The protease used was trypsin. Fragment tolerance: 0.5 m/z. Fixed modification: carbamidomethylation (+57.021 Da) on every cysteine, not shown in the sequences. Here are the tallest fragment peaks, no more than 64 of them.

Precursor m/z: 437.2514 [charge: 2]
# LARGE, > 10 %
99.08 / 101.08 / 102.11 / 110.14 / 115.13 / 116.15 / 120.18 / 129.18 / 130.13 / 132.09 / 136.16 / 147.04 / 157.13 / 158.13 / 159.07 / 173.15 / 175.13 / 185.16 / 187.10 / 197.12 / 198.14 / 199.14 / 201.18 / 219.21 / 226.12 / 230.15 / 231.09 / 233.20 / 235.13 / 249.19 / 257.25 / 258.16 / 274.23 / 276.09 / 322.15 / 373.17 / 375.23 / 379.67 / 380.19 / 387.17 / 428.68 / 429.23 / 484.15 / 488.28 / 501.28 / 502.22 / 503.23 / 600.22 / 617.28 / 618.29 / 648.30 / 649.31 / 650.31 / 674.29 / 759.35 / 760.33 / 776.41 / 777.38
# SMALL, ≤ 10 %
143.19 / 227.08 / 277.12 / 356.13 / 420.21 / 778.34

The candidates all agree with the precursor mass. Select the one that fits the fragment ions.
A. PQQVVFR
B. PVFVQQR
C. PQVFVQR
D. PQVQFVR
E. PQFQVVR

PQFQVVR, option E.

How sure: 0.99
Annotation:
* 648.30 = y5
* 776.41 = y6
* 120.18 = imm(F)
* 649.31 = y5 iso1
* 175.13 = y1
* 226.12 = b2
* 777.38 = y6 iso1
* 501.28 = y4
* 759.35 = y6-NH3
* 198.14 = a2
* 373.17 = b3 or y3
* 157.13 = y1-H2O
* 274.23 = y2
* 600.22 = b5
* 484.15 = b4-NH3
* 502.22 = y4 iso1
* 356.13 = b3-NH3